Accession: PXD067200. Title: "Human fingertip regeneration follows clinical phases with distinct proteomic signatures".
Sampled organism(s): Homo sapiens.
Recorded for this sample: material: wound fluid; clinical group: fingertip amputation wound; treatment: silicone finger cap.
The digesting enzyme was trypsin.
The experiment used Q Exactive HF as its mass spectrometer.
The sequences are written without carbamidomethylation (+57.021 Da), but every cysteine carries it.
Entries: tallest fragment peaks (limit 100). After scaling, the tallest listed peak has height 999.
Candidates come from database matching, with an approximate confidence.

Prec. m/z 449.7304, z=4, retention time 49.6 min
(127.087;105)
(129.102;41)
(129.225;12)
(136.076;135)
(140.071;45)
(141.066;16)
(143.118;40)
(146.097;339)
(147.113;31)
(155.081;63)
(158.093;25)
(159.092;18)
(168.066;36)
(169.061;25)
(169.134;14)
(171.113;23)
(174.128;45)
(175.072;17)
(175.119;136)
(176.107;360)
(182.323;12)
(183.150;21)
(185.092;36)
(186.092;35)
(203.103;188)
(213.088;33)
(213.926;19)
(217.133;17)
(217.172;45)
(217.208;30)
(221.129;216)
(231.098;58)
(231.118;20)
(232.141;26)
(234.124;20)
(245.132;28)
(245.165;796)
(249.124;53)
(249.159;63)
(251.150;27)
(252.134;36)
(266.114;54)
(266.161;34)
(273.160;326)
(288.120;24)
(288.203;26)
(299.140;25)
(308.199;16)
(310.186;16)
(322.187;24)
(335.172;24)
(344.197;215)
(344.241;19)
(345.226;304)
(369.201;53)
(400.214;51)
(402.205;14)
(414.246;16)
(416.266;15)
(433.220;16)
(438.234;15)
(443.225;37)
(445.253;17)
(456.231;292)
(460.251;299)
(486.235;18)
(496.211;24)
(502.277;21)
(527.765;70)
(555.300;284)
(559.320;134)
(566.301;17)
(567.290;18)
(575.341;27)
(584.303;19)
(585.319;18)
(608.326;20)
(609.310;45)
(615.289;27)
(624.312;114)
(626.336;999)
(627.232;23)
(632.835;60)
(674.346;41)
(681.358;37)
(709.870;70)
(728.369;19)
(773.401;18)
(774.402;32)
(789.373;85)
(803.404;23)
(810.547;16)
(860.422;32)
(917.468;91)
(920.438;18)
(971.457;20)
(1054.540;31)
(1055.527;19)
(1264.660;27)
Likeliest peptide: FTEGPPLHKDDVN(deam)GIR, 0.99
Mods: deamidation on N13; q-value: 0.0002
Annotation:
158.093	y1-NH3
175.119	y1
221.129	a2
249.124	b2
252.134	int GPP
288.120	int TEG
288.203	y2
308.199	int PPL
345.226	y3
443.225	y4-NH3
445.253	int PPLH
460.251	y4
496.211	int HKDD
527.765	y9++
559.320	y5
584.303	y10++
624.312	y11-NH3++
632.835	y11++
674.346	y6
681.358	y12++
709.870	y13++
774.402	y14++
789.373	y7
917.468	y8
1054.540	y9
1264.660	y11